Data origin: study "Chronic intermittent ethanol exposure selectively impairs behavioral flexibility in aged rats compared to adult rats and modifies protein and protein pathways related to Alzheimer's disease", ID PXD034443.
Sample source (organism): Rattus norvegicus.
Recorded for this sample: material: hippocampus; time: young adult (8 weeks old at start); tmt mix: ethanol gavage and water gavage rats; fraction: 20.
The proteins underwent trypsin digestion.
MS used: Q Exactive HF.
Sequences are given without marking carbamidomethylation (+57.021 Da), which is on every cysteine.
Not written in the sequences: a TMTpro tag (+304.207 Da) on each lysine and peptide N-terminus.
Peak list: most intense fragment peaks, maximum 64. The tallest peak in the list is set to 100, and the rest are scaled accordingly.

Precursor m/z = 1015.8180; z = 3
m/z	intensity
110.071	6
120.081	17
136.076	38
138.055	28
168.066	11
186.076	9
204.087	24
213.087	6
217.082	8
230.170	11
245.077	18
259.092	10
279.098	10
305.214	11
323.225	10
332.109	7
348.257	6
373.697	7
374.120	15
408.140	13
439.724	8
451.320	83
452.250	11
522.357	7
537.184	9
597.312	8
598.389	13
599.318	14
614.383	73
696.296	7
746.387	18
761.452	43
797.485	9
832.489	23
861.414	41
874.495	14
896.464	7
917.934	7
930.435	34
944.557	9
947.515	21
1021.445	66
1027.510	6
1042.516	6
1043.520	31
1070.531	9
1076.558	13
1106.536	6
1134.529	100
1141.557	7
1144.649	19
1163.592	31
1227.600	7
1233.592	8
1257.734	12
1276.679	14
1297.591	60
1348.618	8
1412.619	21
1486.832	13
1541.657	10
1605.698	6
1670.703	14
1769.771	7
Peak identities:
m/z 120.081: Imm-F
m/z 136.076: Imm-Y
m/z 217.082: SE internal
m/z 245.077: DE internal
m/z 259.092: EE internal
m/z 279.098: YD internal
m/z 305.214: whole tag
m/z 332.109: SED internal
m/z 374.120: DEE internal
m/z 408.140: YDE internal
m/z 451.320: y1+
m/z 452.250: b1+
m/z 537.184: YDEE internal
m/z 599.318: b2+
m/z 614.383: y2+
m/z 746.387: b3+
m/z 761.452: y3+
m/z 832.489: y4+
m/z 861.414: b4+
m/z 947.515: y5+
m/z 1021.445: b5+
m/z 1070.531: b6-CH4SO+
m/z 1076.558: y6+
m/z 1106.536: a6+
m/z 1134.529: b6+
m/z 1163.592: y7+
m/z 1233.592: b7-CH4SO+
m/z 1276.679: y8+
m/z 1297.591: b7+
m/z 1348.618: b8-CH4SO+
m/z 1412.619: b8+
m/z 1541.657: b9+
m/z 1670.703: b10+
m/z 1769.771: b11+
Top candidate: M(+15.99)FFDCLYDEEVISEDAFYK - confident
Modified residues: oxidation on M1 | Chemical formula: C127[13C]14H203N23[15N]4O43S2 | Calculated monoisotopic mass: 3044.4321 Da | Cleavages seen: 18 of 18 | Observed mass: 3044.432 Da | Stretches of unproven order: none